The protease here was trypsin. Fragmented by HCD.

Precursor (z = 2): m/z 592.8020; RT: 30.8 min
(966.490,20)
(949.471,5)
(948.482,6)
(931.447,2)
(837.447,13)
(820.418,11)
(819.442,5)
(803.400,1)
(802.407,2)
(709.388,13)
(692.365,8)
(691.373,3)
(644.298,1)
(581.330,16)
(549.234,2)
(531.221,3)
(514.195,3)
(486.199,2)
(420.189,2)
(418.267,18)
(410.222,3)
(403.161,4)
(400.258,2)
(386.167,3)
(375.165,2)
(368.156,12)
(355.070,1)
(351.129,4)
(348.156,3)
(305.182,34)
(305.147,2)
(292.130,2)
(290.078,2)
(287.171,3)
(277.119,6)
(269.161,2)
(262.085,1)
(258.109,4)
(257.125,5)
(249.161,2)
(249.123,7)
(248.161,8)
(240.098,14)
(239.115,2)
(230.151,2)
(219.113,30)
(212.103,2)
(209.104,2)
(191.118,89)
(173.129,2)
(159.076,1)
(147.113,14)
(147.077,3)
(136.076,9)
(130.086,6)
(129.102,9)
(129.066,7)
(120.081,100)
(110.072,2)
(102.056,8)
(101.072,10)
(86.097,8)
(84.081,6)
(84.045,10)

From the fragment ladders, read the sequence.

Converting the precursor at m/z 592.8020 (2+) to neutral mass gives 1183.589 Da.

Stepping through the y ions from the C-terminus, beginning from water plus a proton (19.018):
y1 147.113: +128.095 = K
y2 248.161: +101.048 = T
y3 305.182: +57.021 = G
y4 418.267: +113.085 = L/I
y5 581.330: +163.063 = Y
y6 709.388: +128.058 = Q
y7 837.447: +128.059 = Q
y8 966.490: +129.043 = E
MH+ - last y ion: 218.11 = possibly A + F

The b ions, taken from the N-terminus, build up from a proton (1.007):
b2 219.113: +218.106 = possibly A + F
b3 348.156: +129.043 = E

So far the sequence reads {218.106}EQQYLGTK, with masses in place of the unread parts. L is written for L/I.

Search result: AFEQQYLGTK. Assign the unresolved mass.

- AF: calculated 218.106, observed 218.106
Peptide mass: 1183.587 Da (calculated).

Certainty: 99%
Assigned peaks: 84.045 is imm E-H2O | 84.081 is imm K-NH3 | 86.097 is imm L/I | 101.072 is imm Q | 102.056 is imm E | 120.081 is imm F | 129.102 is y1-H2O+ | 130.086 is y1-NH3+ | 136.076 is imm Y | 147.113 is y1+ | 159.076 is internal GT | 191.118 is a2+ | 219.113 is b2+ | 230.151 is y2-H2O+ | 240.098 is internal EQ-H2O | 248.161 is y2+ | 249.123 is internal FE-CO | 257.125 is internal QQ | 258.109 is internal EQ | 277.119 is internal FE | 287.171 is y3-H2O+ | 292.130 is internal QY | 305.182 is y3+ | 348.156 is b3+ | 368.156 is internal EQQ-H2O | 386.167 is internal EQQ | 400.258 is y4-H2O+ | 410.222 is y7-H2O++ | 418.267 is y4+ | 420.189 is internal QQY | 549.234 is internal EQQY | 581.330 is y5+ | 691.373 is y6-H2O+ | 692.365 is y6-NH3+ | 709.388 is y6+ | 819.442 is y7-H2O+ | 820.418 is y7-NH3+ | 837.447 is y7+ | 948.482 is y8-H2O+ | 949.471 is y8-NH3+ | 966.490 is y8+